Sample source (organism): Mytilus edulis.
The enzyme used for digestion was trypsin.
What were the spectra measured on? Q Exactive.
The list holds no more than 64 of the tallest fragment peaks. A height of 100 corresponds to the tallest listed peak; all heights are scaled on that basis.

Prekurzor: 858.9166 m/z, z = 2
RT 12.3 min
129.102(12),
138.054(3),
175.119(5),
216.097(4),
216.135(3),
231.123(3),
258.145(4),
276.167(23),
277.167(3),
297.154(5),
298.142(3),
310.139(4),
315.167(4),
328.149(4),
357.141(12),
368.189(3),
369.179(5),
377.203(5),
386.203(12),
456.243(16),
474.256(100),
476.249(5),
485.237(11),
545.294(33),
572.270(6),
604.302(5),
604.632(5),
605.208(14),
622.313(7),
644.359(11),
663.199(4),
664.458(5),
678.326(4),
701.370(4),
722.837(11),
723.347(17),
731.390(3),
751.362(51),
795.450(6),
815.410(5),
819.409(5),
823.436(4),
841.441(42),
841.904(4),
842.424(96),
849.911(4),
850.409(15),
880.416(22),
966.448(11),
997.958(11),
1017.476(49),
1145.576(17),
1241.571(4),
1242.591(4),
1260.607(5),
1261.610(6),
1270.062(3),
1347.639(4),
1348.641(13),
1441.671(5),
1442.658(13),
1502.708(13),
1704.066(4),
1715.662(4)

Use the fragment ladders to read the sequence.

Precursor (2+) at m/z 858.9166: neutral mass 1715.819 Da.

Stepping through the y ions from the C-terminus, beginning from water plus a proton (19.018):
y1 175.119: +156.101 = R
y2 276.167: +101.048 = T
y4 476.249: +200.082 = a gap (could be A + E, in either order)
y5 604.302: +128.053 = Q
y6 751.362: +147.060 = F
y7 880.416: +129.054 = E
y8 1017.476: +137.060 = H
y9 1145.576: +128.100 = K
y10 1260.607: +115.031 = D
y11 1347.639: +87.032 = S
Taking the last y ion from MH+ leaves 369.19 = a gap of unknown composition

Take a proton (1.007) as the start and read the b series from the N-terminus:
b2 216.135: +215.128 = a gap (could be K + S, in either order)
b? 572.270: +356.135 = a gap of unknown composition
b? 966.448: +394.178 = a gap of unknown composition
b? 1241.571: +275.123 = a gap (could be F + Q, or K + M(+15.99), in either order)

Given the precursor mass, the b ion at 216.135 and the y ion at 1347.639 break bonds that are 154.06 apart: a gap (could be G + P, in either order)

From these steps alone: [gap 215.128][gap 154.06]SDKHEFQ[gap 200.082]TR.

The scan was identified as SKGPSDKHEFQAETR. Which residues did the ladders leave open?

215.128 = SK (calculated 215.127)
154.06 = GP (calculated 154.074)
200.082 = AE (calculated 200.080)
Calculated mass 1715.823 Da; observed 1715.819 Da.

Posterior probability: 0.99
Peaks accounted for: {"175.12": "y1", "276.17": "y2", "476.25": "y4", "604.30": "y5", "751.36": "y6", "880.42": "y7", "1017.48": "y8", "1145.58": "y9", "1260.61": "y10", "1347.64": "y11", "722.84": "y12²⁺", "815.41": "y14²⁺", "216.14": "b2", "572.27": "b6", "966.45": "b9", "1241.57": "b11", "1441.67": "b13", "1242.59": "y10-H2O", "819.41": "b8-H2O", "849.91": "precursor-H2O²⁺", "850.41": "precursor-NH3²⁺", "357.14": "int. GPSD", "1261.61": "y10 M+1"}